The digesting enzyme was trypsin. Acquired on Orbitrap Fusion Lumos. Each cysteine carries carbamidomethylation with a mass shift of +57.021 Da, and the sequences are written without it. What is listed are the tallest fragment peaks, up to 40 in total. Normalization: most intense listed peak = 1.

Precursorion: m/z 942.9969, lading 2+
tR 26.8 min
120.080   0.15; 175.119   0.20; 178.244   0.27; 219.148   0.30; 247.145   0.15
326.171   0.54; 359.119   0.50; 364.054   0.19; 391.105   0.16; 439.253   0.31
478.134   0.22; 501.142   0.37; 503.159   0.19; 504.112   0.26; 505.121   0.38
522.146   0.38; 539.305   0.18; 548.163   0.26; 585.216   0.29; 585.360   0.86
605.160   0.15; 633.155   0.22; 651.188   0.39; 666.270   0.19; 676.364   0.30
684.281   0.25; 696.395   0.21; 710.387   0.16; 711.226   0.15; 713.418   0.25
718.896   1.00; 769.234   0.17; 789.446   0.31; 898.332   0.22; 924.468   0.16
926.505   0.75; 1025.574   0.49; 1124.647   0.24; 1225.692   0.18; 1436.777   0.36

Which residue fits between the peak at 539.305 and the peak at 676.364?
The match is histidine (H): gap 137.059, residue mass 137.059.

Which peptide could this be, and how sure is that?
FVSDPNTVVHLHQHVR, probability 99%

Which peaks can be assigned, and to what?
175.12: y1 | 539.31: y4 | 676.36: y5 | 789.45: y6 | 926.51: y7 | 1025.57: y8 | 1124.65: y9 | 1225.69: y10 | 1436.78: y12 | 718.90: y12++ | 247.15: b2 | 710.39: y12-NH3++ | 219.15: a2 | 120.08: imm(F)